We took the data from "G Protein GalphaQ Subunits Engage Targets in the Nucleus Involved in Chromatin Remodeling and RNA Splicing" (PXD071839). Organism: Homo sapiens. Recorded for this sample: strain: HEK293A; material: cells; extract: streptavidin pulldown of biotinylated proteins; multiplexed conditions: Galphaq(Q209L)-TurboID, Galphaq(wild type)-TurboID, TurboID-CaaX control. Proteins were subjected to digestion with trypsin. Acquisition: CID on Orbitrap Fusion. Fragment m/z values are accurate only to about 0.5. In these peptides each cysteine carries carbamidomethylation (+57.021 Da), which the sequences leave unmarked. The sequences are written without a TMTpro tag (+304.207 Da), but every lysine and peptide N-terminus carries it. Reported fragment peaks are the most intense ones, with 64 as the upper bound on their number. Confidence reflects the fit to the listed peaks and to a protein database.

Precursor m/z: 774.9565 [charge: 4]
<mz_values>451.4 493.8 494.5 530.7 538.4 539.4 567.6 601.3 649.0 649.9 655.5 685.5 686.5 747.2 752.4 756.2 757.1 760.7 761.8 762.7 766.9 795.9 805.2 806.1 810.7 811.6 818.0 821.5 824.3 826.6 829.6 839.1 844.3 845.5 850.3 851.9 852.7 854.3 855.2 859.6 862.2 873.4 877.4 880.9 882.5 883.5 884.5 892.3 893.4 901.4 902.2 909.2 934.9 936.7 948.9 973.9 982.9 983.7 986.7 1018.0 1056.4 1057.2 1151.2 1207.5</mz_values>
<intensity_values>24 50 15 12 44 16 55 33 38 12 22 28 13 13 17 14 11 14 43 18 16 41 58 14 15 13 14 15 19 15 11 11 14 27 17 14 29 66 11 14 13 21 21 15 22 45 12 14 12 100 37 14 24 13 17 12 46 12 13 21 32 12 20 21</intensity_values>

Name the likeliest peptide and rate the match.
  IIVENLFYPVTLDVLHQIFSK: firm

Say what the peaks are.
ion	m/z
y1	451.4
y2	538.4
y2 13C	539.4
y13^3+	601.3
y3	685.5
y3 13C	686.5
b10^2+	747.2
y10^2+	752.4
y12^2+	852.7
b12^2+	854.3
b5	873.4
y13^2+	901.4
y14^2+	982.9
b6	986.7
y15^2+	1056.4